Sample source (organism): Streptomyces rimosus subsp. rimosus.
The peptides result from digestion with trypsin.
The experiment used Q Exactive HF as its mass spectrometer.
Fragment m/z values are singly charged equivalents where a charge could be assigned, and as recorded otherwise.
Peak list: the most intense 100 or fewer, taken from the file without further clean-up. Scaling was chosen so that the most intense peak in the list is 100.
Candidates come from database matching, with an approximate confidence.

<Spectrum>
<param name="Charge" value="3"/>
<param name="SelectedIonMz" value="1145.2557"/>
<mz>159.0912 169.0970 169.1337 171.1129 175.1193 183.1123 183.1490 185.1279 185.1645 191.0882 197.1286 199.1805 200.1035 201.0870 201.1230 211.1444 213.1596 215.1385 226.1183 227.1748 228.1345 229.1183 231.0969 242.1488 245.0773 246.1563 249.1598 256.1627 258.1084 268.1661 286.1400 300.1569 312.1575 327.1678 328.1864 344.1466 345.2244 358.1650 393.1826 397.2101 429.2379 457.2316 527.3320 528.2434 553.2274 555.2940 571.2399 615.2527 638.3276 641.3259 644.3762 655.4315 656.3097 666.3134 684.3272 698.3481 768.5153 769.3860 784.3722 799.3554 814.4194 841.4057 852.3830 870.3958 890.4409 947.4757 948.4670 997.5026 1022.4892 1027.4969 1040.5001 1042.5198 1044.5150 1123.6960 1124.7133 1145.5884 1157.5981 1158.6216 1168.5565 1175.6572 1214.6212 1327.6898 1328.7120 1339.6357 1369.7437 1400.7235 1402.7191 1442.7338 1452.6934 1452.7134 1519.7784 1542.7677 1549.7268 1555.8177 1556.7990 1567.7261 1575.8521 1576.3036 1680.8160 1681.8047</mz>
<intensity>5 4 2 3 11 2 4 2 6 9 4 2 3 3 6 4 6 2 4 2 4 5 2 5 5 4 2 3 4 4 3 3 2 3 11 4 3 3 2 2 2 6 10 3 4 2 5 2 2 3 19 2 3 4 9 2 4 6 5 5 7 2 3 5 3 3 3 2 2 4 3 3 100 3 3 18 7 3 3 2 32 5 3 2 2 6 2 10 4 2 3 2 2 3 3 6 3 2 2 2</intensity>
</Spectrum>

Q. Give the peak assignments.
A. 175.1193 [y1], 246.1563 [y2], 345.2244 [y3], 644.3762 [y6], 890.4409 [y8], 947.4757 [y9], 1044.5150 [y10], 1157.5981 [y11], 1214.6212 [y12], 1327.6898 [y13], 1442.7338 [y14], 1555.8177 [y15], 245.0773 [b2], 571.2399 [b6], 684.3272 [b7], 799.3554 [b8], 870.3958 [b9], 1040.5001 [b11], 1168.5565 [b12], 1339.6357 [b14], 1452.6934 [b15], 1567.7261 [b16], 1680.8160 [b17], 457.2316 [y4-NH3], 1027.4969 [y10-NH3], 553.2274 [b6-H2O], 666.3134 [b7-H2O], 852.3830 [b9-H2O], 1022.4892 [b11-H2O], 1549.7268 [b16-H2O], 171.1129 [internal-GL], 183.1490 [internal-LP-CO], 185.1279 [internal-AL], 185.1645 [internal-LV-CO], 201.1230 [internal-LD-CO], 211.1444 [internal-LP], 213.1596 [internal-LV], 228.1345 [internal-NI], 229.1183 [internal-LD], 242.1488 [internal-LQ], 268.1661 [internal-GLP], 286.1400 [internal-DLG], 300.1569 [internal-ALD], 327.1678 [internal-GPTA], 328.1864 [internal-DLV]

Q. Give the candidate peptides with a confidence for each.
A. EDGPTALDAGLQGNIDLVVLDLGLPGMDGLEVAR
Confidence: firm, 99%